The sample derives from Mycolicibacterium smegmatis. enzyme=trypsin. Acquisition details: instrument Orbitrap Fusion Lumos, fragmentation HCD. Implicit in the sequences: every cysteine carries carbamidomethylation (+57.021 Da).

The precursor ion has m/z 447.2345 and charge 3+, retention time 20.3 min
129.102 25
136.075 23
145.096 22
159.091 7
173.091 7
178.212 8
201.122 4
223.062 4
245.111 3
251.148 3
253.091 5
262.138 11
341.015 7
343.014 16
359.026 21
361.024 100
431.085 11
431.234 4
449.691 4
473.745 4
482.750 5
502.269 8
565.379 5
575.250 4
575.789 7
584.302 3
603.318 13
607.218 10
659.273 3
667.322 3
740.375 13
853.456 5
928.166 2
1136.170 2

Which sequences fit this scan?
TAWQLHTAAGGAR
Confidence in the match: 0.99

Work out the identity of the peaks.
a2 at 145.096 | imm. W at 159.091 | b2 at 173.091 | y5 at 431.234 | y10-NH3^2 at 482.750 | y6 at 502.269 | y11-NH3^2 at 575.789 | y11^2 at 584.302 | y7 at 603.318 | y8 at 740.375 | y9 at 853.456

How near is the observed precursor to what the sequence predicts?
Calculation gives m/z 447.2337, hence an error of +1.8 ppm.

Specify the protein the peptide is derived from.
Twin-arginine translocation pathway signal (MSMEI_6634, I7FP48), residues 129 to 141.